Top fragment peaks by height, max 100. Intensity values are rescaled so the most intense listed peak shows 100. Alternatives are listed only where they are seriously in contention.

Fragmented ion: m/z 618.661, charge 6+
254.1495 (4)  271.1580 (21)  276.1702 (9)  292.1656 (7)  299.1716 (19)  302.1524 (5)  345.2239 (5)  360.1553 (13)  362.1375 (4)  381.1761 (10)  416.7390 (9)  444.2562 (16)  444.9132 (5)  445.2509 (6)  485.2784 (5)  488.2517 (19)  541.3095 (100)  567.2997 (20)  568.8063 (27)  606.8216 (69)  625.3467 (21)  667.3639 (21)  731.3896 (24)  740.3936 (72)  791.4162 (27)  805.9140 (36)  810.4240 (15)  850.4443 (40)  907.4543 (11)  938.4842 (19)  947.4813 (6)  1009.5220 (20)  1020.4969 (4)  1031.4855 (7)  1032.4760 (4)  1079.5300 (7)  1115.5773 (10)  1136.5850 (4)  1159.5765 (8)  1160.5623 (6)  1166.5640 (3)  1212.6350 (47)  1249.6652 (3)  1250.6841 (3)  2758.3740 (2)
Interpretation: KLEEERHTLITEMVALNPDFKPPADYKPPATR
Estimated confidence: 0.90
Modified residues: none
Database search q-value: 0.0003
Protein match: Splicing factor 1 (Sf1, Q64213)
Taxon: Mus musculus
Residues the ladder does not order: K1-L9, T11-E12, V14-L16, P18-K21, P23-D25, Y26-K27, P29-A30, T31-R32
Assignments: {"y2": 276.1702, "y4": 444.2562, "y5": 541.3095, "y5(2+)": 271.1580, "y7(2+)": 416.7390, "y10": 1115.5773, "y11": 1212.6350, "y11(2+)": 606.8216, "y15(2+)": 850.4443, "y15(3+)": 567.2997, "y16(2+)": 907.4543, "b9(2+)": 568.8063, "b10(2+)": 625.3467, "b12(2+)": 740.3936, "b13(2+)": 805.9140, "b11-NH3(2+)": 667.3639, "b12-H2O(2+)": 731.3896, "internal-YK": 292.1656, "internal-ALN": 299.1716, "internal-MVA": 302.1524, "internal-EMV": 360.1553, "internal-TEM": 362.1375, "internal-PPAD": 381.1761, "internal-PDFK": 488.2517}

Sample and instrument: Source species: Mus musculus. Conditions of this sample: material: nuclear extract; extract: GFP-trap immunoprecipitate. Protein cleavage by trypsin. Setup: Q Exactive HF-X, HCD.